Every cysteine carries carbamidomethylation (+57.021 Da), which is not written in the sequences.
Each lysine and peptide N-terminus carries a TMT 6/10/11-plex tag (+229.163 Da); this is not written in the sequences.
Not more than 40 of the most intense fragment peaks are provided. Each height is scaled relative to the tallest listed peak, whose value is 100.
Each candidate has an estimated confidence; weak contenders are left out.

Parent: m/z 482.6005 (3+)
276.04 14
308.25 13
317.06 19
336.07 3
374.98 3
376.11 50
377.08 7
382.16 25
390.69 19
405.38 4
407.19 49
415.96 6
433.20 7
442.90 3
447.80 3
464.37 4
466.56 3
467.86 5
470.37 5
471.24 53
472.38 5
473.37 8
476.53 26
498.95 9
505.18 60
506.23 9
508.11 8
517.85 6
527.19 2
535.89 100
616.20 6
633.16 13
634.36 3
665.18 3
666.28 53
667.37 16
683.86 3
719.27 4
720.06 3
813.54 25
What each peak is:
  376.11 y1 +K
  505.18 y2 +E
  633.16 y3 +Q
  317.06 y3++
  390.69 y4++ +F
  666.28 b4
  407.19 b5++ +F
  471.24 b6++ +Q
  535.89 b7++ +E
  616.20 y3-NH3
  382.16 y4-NH3++ or y4-H2O++
  476.53 precursor-H2O+++
  506.23 y2 isotope
  667.37 b4 isotope
Proposed sequence: FSAMFQEK
Confidence: almost certain
Molecular formula: C61[13C]8H106N12[15N]2O17S | Precursor mass error: +0.5 ppm | Share of listed intensity explained: 76% | Neutral mass: 1444.780 Da

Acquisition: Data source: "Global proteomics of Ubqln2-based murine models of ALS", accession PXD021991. The study covers Homo sapiens and Mus musculus. Sample details: material: hippocampus; tmt channels: Ubqln2 knockout and wild type littermates mixed; method: TMT10-plex SPS-MS3, Orbitrap Fusion; fraction: 7. Enzyme used for proteolysis: trypsin. Fragmentation | CID. Low-resolution MS/MS; allow 0.5 m/z on fragment masses.